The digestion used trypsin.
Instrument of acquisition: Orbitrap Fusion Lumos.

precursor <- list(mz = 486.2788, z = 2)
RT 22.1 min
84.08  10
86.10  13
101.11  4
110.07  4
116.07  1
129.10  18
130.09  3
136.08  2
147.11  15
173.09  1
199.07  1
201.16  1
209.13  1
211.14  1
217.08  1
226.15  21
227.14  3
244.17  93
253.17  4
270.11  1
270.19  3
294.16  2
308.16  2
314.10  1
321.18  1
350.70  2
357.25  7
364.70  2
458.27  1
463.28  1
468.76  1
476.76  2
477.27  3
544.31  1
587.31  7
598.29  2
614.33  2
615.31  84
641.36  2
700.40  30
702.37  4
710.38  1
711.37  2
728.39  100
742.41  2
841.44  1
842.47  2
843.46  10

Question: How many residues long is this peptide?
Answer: It has 8 residues.

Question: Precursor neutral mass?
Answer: Taking the proton mass 1.00728 off the m/z and then multiplying by 2 gives 970.543 Da.

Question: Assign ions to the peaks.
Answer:
147.11 → y1
244.17 → y2
357.25 → y3
702.37 → y6
270.19 → b2
615.31 → b5
308.16 → b5^2
728.39 → b6
364.70 → b6^2
129.10 → y1-18
130.09 → y1-17
226.15 → y2-18
227.14 → y2-17
841.44 → y7-17
253.17 → b2-17
598.29 → b5-17
710.38 → b6-18
711.37 → b6-17
587.31 → a5
700.40 → a6
477.27 → parent-18^2
199.07 → int. SE-18
211.14 → int. LP
217.08 → int. SE
84.08 → immonium K-17
86.10 → immonium L/I
101.11 → immonium K

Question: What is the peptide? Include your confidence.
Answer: LRSEELPK
Assignment confidence: 99%

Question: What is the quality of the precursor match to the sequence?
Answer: -1.7 ppm, based on a calculated m/z of 486.2796.

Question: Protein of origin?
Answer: Biopolymer transport protein ExbD/TolR (CLI71_07615, A0A0H5B023), residues 131 to 138.

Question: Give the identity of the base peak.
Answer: The peak at m/z 728.39 comes from b6, that is, the first 6 residues (LRSEEL), charge 1+.

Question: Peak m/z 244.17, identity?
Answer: m/z: 244.17 | Ion: y2 | Description: the last 2 residues (PK), charge 1+